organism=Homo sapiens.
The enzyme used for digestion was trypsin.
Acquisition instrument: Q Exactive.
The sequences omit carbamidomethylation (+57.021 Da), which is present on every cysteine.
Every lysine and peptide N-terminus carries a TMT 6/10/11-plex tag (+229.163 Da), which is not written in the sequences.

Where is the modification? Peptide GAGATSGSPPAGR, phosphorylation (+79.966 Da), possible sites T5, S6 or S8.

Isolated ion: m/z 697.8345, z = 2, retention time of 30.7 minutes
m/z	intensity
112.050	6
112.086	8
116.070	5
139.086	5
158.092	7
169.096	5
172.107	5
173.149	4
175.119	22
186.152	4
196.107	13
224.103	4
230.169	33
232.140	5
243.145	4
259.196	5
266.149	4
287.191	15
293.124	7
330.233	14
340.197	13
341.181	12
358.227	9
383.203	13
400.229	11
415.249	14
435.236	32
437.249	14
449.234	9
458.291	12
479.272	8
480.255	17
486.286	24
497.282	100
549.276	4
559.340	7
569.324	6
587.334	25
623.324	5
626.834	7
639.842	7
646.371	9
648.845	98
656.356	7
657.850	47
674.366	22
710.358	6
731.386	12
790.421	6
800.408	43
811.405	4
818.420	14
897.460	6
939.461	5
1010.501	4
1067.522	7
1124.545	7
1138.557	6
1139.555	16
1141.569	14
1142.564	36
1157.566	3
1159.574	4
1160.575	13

The position is S8, as in GAGATSGS[+79.9663]PPAGR. Compatible with b(6) at 674.366 and b(7) at 731.386: S8. Not compatible: S6. Ion(s) b(5) at 587.334, b(6) at 674.366 and b(7) at 731.386: match for S8, no match for T5.

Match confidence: 99%
Peak assignments: 112.086 [imm R-NH3], 158.092 [y(1)-NH3], 169.096 [internal-PA], 175.119 [y(1)], 230.169 [whole tag], 232.140 [y(2)], 259.196 [a(1)], 266.149 [internal-PPA], 287.191 [b(1)], 330.233 [a(2)], 358.227 [b(2)], 383.203 [y(4)-NH3], 400.229 [y(4)], 415.249 [b(3)], 458.291 [a(4)], 480.255 [y(5)-NH3], 486.286 [b(4)], 497.282 [y(5)], 559.340 [a(5)], 569.324 [b(5)-H2O], 587.334 [b(5)], 623.324 [y(7)-H3PO4], 646.371 [a(6)], 648.845 [parent-H3PO4²⁺], 656.356 [b(6)-H2O], 674.366 [b(6)], 710.358 [y(8)-H3PO4], 731.386 [b(7)], 800.408 [b(8)-H3PO4], 811.405 [y(9)-H3PO4], 897.460 [b(9)-H3PO4], 939.461 [y(11)-H3PO4], 1010.501 [y(12)-H3PO4]